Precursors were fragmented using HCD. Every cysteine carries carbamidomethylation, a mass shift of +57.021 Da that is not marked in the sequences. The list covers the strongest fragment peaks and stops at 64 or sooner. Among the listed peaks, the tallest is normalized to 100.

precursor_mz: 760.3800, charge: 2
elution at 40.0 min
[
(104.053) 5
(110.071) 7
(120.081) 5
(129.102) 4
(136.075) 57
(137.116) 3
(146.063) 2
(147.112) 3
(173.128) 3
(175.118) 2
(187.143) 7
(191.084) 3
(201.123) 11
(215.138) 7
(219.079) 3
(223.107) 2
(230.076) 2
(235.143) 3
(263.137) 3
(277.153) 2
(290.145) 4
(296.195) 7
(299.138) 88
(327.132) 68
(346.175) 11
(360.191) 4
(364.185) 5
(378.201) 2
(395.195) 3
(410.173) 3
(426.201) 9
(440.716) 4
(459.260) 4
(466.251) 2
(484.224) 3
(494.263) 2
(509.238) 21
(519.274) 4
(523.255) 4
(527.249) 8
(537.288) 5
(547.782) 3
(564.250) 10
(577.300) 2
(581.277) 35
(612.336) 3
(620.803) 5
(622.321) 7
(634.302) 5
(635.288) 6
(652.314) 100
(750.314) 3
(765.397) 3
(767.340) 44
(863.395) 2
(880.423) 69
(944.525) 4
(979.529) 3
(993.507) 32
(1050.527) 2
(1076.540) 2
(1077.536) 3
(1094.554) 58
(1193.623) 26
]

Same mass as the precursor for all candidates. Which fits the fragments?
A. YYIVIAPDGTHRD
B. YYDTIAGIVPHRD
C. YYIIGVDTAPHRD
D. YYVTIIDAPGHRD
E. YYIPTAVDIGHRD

Which one? D, YYVTIIDAPGHRD.

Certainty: 99%
Peak identities:
* 652.314 = y6
* 299.138 = a2
* 880.423 = y8
* 327.132 = b2
* 1094.554 = y10
* 136.075 = imm. Y
* 767.340 = y7
* 581.277 = y5
* 993.507 = y9
* 1193.623 = y11
* 509.238 = b4-H2O
* 346.175 = int. YVT-H2O
* 201.123 = int. VT
* 564.250 = y5-NH3
* 426.201 = b3
* 527.249 = b4
* 187.143 = int. TI-CO
* 110.071 = imm. H
* 622.321 = b5-H2O
* 215.138 = int. TI
* 635.288 = y6-NH3
* 364.185 = int. YVT
* 634.302 = y6-H2O
* 440.716 = y8++
* 290.145 = y2
* 235.143 = int. YV-CO
* 263.137 = int. YV
* 173.128 = int. VT-CO
* 410.173 = y3-NH3
* 484.224 = y4
* 547.782 = y10++
* 1077.536 = y10-NH3
* 750.314 = y7-NH3
* 1076.540 = y10-H2O
* 863.395 = y8-NH3